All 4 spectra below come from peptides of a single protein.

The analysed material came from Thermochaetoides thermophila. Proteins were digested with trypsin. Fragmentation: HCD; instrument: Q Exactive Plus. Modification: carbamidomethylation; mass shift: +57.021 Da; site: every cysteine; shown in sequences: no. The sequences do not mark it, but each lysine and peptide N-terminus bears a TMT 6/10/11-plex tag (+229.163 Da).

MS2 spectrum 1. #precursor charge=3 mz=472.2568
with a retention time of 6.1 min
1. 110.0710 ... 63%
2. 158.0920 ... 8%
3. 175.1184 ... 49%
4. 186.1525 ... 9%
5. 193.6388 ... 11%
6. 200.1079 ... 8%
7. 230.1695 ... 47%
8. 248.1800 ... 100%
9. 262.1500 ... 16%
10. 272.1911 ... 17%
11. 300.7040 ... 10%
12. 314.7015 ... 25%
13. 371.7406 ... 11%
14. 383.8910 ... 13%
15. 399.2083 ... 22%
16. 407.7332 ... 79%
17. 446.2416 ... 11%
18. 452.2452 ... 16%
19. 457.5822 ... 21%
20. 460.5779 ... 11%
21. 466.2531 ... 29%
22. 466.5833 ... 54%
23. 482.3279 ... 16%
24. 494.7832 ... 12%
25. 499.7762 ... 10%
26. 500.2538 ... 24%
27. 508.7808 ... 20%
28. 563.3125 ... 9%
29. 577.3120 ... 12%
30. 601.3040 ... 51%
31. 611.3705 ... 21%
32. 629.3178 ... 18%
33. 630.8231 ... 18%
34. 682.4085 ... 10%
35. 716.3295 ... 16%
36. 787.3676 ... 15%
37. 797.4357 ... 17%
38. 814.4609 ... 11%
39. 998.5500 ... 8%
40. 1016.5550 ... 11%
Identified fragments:
110.0710	H immonium
158.0920	y1-NH3
175.1184	y1
193.6388	b1²⁺
200.1079	y3²⁺
230.1695	whole tag
262.1500	y2
314.7015	b3²⁺
399.2083	y3
407.7332	b5²⁺
466.2531	parent-H2O³⁺
466.5833	parent-NH3³⁺
482.3279	b2-NH3
499.7762	b7-H2O²⁺
500.2538	y4
508.7808	b7²⁺
577.3120	b8²⁺
601.3040	y5
611.3705	b3-NH3
682.4085	b4-NH3
716.3295	y6
787.3676	y7
797.4357	b5-NH3
814.4609	b5
998.5500	b7-H2O
1016.5550	b7
Rank 1: RIEADTTHSR
Estimated confidence: high, 99%

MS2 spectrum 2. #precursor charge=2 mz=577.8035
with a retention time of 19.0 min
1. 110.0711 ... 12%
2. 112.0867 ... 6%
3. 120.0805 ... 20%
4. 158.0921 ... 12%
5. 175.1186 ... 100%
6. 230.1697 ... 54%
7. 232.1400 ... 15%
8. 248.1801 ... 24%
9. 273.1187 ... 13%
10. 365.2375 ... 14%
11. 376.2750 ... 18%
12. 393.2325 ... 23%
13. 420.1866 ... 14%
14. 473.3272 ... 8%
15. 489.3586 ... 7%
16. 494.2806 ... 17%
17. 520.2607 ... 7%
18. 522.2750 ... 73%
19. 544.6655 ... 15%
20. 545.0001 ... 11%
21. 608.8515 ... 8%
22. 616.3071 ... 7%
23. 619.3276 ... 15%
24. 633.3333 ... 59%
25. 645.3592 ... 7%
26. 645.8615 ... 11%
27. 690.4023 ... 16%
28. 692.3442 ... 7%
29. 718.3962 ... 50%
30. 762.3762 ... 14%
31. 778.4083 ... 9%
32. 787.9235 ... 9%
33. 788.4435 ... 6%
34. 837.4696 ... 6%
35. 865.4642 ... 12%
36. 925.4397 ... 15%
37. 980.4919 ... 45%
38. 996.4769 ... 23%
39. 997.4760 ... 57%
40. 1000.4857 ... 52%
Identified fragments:
112.0867	R-NH3 immonium
120.0805	F immonium
158.0921	y1-NH3
175.1186	y1
230.1697	whole tag
273.1187	y2-NH3
365.2375	a1
393.2325	b1
420.1866	y3-NH3
494.2806	a2
522.2750	b2
616.3071	y5-NH3
619.3276	b3
633.3333	y5
690.4023	a4
718.3962	b4
762.3762	y6
837.4696	a5
865.4642	b5
980.4919	b6
Rank 1: YEPVFDR
Estimated confidence: high, 99%

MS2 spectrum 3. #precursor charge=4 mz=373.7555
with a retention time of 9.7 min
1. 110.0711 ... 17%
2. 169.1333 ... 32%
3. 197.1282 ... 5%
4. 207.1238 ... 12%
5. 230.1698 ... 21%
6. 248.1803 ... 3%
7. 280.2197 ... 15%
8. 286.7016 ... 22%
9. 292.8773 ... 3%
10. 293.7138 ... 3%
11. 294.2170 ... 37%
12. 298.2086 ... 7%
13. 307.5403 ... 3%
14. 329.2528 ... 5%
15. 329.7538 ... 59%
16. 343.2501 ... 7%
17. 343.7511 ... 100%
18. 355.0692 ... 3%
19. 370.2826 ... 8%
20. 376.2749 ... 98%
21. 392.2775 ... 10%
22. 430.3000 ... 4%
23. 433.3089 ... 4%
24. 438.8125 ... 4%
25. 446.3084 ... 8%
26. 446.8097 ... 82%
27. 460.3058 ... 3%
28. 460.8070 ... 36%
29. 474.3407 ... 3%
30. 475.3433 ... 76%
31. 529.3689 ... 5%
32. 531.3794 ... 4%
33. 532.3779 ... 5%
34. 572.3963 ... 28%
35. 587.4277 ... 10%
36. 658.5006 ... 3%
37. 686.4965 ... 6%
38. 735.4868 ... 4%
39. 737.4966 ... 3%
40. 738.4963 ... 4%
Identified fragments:
110.0711	H immonium
169.1333	int VP-CO
197.1282	int VP
230.1698	whole tag
286.7016	y3²⁺
294.2170	b1²⁺
307.5403	b4³⁺
343.7511	b2²⁺
376.2749	y1
392.2775	b3²⁺
460.8070	b4²⁺
475.3433	y2
572.3963	y3
587.4277	b1
658.5006	a2
686.4965	b2
Rank 1: KVPHPVK
Estimated confidence: high, 99%

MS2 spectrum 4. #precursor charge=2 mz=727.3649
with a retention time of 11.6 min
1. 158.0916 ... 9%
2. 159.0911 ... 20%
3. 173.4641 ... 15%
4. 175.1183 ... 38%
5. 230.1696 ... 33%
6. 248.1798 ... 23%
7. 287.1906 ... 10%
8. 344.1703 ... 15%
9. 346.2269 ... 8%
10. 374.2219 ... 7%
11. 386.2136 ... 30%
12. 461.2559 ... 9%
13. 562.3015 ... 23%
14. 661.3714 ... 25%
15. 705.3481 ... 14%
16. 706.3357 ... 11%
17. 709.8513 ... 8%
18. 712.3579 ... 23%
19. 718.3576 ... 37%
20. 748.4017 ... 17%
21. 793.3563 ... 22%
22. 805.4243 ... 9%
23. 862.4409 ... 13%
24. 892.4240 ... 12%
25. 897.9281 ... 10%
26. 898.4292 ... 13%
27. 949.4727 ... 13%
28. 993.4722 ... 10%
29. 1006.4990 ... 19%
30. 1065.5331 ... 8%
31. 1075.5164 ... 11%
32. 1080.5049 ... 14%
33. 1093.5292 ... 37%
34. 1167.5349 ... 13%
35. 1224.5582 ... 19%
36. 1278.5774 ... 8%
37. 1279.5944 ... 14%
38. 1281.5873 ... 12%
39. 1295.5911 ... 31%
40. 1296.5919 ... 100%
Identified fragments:
158.0916	y1-NH3
159.0911	W immonium
175.1183	y1
230.1696	whole tag
287.1906	b1
344.1703	y2-NH3
346.2269	a2
374.2219	b2
461.2559	b3
562.3015	b4
661.3714	b5
718.3576	parent-H2O²⁺
748.4017	b6
793.3563	y8
805.4243	b7
862.4409	b8
892.4240	y9
949.4727	b9
993.4722	y10
1006.4990	b10
1065.5331	a11
1075.5164	b11-H2O
1080.5049	y11
1093.5292	b11
1167.5349	y12
Rank 1: GSSTVSGGSGSWR
Estimated confidence: high, 99%

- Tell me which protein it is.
  Uncharacterized protein (CTHT_0039320, G0S3Y5, Chaetomium thermophilum).

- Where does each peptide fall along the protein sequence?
  YEPVFDR (417-423), GSSTVSGGSGSWR (461-473), RIEADTTHSR (914-923), KVPHPVK (1087-1093).

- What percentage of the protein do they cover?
  They cover 37 of 1262 residues (3%).